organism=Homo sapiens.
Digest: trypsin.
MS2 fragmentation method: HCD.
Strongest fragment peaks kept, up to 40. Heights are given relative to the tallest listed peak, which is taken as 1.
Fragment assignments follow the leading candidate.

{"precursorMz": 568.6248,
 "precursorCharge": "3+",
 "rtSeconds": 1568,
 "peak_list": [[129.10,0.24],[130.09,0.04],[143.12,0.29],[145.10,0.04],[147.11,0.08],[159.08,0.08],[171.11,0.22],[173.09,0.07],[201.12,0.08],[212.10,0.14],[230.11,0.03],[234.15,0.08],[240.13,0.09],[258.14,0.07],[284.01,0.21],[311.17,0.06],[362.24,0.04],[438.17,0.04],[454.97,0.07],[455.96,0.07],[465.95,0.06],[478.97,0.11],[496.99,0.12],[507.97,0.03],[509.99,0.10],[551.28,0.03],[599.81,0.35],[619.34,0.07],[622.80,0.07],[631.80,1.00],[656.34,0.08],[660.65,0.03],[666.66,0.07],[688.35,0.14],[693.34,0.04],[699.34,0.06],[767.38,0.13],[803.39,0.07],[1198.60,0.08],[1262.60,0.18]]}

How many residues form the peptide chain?
It has 16 residues.

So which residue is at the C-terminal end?
The residue is lysine (K).

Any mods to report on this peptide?
Yes. Modification entry: oxidation on M8.

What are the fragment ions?
147.11	y1 +K
234.15	y2 +S
362.24	y3 +K
619.34	y5 +QE
1262.60	y11
631.80	y11(2+)
688.35	y12(2+) +L
767.38	y14(2+) +SA
171.11	b2 +VA
258.14	b3 +S
129.10	y1-18
130.09	y1-17
1198.60	y11-64
599.81	y11-64(2+)
622.80	y11-18(2+)
656.34	y12-64(2+)
240.13	b3-18
311.17	b4-18
143.12	a2
159.08	AS internal
212.10	ASA-18 internal
230.11	ASA internal

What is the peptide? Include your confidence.
VASALPGM(+15.99)ENVQEKSK (0.99)

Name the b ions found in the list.
b2 and b3.